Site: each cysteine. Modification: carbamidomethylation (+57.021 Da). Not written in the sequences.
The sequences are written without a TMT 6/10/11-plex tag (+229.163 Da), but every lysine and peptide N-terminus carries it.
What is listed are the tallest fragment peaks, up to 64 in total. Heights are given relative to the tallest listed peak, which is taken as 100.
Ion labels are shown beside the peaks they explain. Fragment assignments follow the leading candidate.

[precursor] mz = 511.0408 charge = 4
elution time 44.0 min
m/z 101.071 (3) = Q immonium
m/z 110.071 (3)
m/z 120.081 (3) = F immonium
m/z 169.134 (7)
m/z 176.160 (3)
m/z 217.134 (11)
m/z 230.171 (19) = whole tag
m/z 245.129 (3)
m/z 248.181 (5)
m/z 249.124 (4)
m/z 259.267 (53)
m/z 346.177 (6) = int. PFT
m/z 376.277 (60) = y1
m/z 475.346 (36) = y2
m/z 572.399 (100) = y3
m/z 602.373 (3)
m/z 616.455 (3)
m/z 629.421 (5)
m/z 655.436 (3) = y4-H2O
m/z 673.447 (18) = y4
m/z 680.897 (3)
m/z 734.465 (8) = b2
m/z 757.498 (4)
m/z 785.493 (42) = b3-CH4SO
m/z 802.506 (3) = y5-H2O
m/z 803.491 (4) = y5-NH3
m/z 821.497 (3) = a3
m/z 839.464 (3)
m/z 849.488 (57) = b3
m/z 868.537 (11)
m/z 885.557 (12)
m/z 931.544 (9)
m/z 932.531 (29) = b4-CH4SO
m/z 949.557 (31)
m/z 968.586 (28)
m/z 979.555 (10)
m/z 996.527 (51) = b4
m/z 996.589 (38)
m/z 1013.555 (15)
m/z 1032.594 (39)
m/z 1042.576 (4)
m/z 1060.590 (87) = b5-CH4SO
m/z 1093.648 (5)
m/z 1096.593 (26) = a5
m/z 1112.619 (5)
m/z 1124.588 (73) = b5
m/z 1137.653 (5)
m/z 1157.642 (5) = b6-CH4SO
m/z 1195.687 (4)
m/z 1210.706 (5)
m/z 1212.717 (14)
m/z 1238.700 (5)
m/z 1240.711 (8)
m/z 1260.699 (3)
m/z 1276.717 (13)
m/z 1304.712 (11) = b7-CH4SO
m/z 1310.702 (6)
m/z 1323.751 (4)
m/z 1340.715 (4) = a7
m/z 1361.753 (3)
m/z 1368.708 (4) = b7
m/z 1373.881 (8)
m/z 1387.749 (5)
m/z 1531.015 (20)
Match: M[+15.9949]KDM[+15.9949]QPFTPVK
Conf.: almost certain
PTMs: oxidation on M1 and oxidation on M4 | Formula: C83[13C]12H156N17[15N]3O24S2 | Theoretical neutral mass: 2040.1356 Da | Mass error: -0.8 ppm | Bond coverage: 8 of 10 | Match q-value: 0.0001 | Taxon: Bacillus subtilis | Stretches of unproven order: M1-K2, P6-F7

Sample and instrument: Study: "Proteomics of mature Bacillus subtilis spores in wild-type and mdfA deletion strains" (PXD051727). Organism: Bacillus subtilis PY79. Sample details: strain: PY79; material: mature spores; extract: high pH reversed-phase peptide fraction; fraction: 6. The peptides come from proteins digested with trypsin. Recorded on Orbitrap Fusion.